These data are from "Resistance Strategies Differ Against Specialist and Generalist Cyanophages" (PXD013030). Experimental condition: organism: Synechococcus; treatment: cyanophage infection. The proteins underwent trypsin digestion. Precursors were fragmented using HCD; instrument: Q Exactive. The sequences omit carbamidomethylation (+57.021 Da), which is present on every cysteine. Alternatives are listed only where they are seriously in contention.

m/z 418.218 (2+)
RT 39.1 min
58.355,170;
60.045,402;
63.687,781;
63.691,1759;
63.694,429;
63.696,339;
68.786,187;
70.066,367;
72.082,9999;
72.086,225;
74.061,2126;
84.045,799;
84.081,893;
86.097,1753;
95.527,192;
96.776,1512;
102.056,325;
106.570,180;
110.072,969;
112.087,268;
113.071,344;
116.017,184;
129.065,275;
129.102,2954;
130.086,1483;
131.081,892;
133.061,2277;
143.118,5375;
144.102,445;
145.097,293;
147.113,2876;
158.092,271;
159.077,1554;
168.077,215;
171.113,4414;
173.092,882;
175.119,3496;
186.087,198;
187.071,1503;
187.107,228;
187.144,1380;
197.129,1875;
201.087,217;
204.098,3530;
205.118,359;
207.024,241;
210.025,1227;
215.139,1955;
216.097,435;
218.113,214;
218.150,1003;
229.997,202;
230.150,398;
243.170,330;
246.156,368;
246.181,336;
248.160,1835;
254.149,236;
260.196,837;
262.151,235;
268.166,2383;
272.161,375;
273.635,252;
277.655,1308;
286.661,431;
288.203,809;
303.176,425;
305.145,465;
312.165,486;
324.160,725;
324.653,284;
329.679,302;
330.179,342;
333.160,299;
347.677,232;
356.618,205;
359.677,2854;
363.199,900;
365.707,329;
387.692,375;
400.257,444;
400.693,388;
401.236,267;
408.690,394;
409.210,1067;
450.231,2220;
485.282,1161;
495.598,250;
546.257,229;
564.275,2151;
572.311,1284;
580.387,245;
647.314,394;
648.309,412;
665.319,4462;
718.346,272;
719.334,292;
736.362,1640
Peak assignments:
72.082 immonium V
143.118 a2
665.319 y6
171.113 b2
175.119 y1
359.677 y7-18^2+
450.231 y4
564.275 y5
74.061 immonium T
736.362 y7
409.210 precursor-18^2+
363.199 y3
173.092 int(AT)
324.160 y6-18^2+
216.097 int(TN)
60.045 immonium S
647.314 y6-18
272.161 b3
333.160 y6^2+
145.097 int(AT-28)
719.334 y7-17
324.653 y6-17^2+
718.346 y7-18
158.092 y1-17
112.087 immonium R-17
273.635 y5-18^2+
254.149 b3-18
262.151 y2
546.257 y5-18
Plausible peptides:
1) VATNSTSR: high
Mods: none; Chemical formula: C32H58N12O14; Calculated monoisotopic mass: 834.4195 Da; Intensity explained: 46%; Bonds covered: 7 of 7; Peptide ends: one end was not made by the enzyme